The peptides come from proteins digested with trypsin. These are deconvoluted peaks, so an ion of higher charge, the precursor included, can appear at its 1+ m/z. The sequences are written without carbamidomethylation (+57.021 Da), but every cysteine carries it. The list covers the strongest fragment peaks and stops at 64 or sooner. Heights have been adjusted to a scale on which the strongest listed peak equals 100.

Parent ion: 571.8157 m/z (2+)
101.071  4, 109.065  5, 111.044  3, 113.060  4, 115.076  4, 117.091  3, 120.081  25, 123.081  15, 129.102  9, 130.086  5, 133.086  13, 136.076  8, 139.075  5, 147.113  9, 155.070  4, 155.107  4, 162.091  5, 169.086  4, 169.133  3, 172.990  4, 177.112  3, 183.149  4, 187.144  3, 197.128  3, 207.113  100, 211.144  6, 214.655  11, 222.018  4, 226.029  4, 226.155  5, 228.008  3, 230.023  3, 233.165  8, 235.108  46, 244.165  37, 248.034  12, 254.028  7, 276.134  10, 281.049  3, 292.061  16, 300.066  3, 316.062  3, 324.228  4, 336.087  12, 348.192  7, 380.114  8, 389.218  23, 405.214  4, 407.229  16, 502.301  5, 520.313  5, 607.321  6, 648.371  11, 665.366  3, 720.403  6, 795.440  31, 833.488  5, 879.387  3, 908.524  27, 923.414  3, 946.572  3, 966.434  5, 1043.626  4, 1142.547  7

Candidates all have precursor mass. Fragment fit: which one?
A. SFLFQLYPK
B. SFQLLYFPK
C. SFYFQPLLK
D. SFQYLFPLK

Choice A (SFLFQLYPK). The counts of b and y ions that match are 9 for A, 4 for B, 3 for C and 3 for D.

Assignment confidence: high, 99%
Annotated peaks:
207.113 → a2
235.108 → b2
244.165 → y2
795.440 → y6
908.524 → y7
120.081 → immonium F
389.218 → y3-H2O
407.229 → y3
648.371 → y5
276.134 → int FQ
147.113 → y1
129.102 → y1-H2O
136.076 → immonium Y
348.192 → b3
226.155 → y2-H2O
520.313 → y4
502.301 → y4-H2O
130.086 → y1-NH3
101.071 → immonium Q
405.214 → int QLY